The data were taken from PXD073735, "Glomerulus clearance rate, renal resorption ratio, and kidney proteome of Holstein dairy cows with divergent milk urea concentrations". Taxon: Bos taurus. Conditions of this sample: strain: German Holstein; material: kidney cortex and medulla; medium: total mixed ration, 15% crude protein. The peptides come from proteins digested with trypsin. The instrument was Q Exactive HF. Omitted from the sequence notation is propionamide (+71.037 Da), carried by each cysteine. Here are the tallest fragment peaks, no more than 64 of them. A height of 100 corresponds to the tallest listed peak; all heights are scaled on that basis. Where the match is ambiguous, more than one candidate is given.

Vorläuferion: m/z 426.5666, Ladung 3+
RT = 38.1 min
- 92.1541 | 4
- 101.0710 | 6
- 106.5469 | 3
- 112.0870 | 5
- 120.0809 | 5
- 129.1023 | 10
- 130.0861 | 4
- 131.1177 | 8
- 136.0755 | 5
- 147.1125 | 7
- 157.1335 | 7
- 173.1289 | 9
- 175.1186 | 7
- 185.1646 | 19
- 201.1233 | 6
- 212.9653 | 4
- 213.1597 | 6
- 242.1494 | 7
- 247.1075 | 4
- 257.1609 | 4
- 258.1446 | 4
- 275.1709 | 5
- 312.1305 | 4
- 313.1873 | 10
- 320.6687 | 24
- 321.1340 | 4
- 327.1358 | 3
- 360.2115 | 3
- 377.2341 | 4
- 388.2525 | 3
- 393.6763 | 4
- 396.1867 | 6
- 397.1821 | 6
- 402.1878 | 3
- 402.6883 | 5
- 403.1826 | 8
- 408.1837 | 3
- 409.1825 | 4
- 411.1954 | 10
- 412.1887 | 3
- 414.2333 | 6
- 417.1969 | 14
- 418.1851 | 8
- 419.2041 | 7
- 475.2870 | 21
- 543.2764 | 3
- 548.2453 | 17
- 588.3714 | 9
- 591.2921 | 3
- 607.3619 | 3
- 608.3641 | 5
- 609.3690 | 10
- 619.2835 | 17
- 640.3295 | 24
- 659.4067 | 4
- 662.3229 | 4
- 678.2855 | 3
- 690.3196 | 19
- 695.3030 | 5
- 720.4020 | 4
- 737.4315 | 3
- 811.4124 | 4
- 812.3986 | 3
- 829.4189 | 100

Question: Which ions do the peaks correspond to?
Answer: 147.1125 y1 +K, 275.1709 y2 +Q, 388.2525 y3 +I, 475.2870 y4 +S, 588.3714 y5 +I, 659.4067 y6 +A, 419.2041 b3 +RFD, 548.2453 b4 +E, 619.2835 b5 +A, 690.3196 b6 +A, 129.1023 y1-H2O, 130.0861 y1-NH3, 257.1609 y2-H2O, 258.1446 y2-NH3, 591.2921 a5, 662.3229 a6, 101.0710 imm Q, 112.0870 imm R-NH3, 120.0809 imm F

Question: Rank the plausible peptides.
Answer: RFDEAAISIQK
Confidence: 99%

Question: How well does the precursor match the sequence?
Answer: Referenced to the computed m/z of 426.5665, the error is +0.3 ppm.

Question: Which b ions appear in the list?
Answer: b3, b4, b5 and b6.

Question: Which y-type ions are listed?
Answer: y1, y2, y3, y4, y5 and y6.

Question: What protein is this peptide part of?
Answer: Gamma-soluble NSF attachment protein (NAPG, P81127), residues 169 to 179.